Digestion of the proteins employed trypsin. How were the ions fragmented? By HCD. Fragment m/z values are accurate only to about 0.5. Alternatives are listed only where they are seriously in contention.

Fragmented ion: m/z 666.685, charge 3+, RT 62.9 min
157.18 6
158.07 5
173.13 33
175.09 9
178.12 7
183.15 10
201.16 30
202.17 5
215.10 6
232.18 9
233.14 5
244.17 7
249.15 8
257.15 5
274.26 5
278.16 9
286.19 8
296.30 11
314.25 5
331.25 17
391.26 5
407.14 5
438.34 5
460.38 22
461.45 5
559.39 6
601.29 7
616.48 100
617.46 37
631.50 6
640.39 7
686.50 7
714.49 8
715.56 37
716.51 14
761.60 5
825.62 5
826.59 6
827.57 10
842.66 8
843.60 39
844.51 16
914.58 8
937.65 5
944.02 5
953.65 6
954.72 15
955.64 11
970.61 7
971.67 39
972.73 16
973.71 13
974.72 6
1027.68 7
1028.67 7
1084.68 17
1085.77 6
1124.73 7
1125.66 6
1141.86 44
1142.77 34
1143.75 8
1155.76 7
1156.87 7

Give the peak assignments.
mz,ion
175.09,y1 +R
232.18,y2 +G
331.25,y3 +V
460.38,y4 +E
559.39,y5 +V
616.48,y6 +G
715.56,y7 +V
843.60,y8 +Q
971.67,y9 +Q
1084.68,y10 +I
1141.86,y11 +G
201.16,b2 +LS
914.58,b8
1027.68,b9 +I
1155.76,b10 +Q
157.18,y1-H2O
826.59,y8-NH3
953.65,y9-H2O
1124.73,y11-NH3
183.15,b2-H2O
173.13,a2
296.30,b3-H2O or b5++
461.45,y4 M+1
617.46,y6 M+1
716.51,y7 M+1
844.51,y8 M+1
972.73,y9 M+1
1085.77,y10 M+1
1142.77,y11 M+1

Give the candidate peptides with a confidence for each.
* LSIYNEHGIQQVGVEVGR | 99%